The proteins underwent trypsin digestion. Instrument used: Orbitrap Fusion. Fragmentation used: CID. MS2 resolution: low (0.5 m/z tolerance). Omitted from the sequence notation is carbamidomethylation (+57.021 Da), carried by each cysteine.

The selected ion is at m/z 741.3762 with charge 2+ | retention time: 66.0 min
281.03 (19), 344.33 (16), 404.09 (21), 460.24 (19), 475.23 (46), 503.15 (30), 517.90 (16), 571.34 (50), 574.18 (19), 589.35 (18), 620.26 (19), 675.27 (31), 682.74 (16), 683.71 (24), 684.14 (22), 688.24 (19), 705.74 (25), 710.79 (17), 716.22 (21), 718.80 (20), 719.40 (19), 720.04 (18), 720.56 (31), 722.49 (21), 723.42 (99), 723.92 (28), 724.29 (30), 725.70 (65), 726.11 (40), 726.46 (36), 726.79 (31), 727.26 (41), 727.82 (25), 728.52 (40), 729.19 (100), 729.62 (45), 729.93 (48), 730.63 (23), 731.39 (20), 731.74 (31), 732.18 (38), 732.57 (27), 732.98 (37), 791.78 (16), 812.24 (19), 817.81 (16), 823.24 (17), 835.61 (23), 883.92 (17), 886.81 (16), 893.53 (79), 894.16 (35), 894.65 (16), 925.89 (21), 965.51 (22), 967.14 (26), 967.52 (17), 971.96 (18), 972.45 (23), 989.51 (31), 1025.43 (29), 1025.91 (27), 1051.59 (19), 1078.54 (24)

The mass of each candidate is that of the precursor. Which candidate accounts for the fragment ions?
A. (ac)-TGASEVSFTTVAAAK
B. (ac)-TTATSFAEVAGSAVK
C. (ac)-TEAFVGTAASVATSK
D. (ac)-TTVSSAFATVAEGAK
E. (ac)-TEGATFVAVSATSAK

D - (ac)-TTVSSAFATVAEGAK. Matched fragment ions of the b and y series: 0 for A, 3 for B, 2 for C, 10 for D and 0 for E.

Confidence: secure
Annotation:
404.09: y4
475.23: y5
574.18: y6
675.27: y7
893.53: y9
1051.59: y11
344.33: b3
589.35: b6
1078.54: b11
571.34: b6-H2O
989.51: b10-H2O
732.18: precursor-H2O++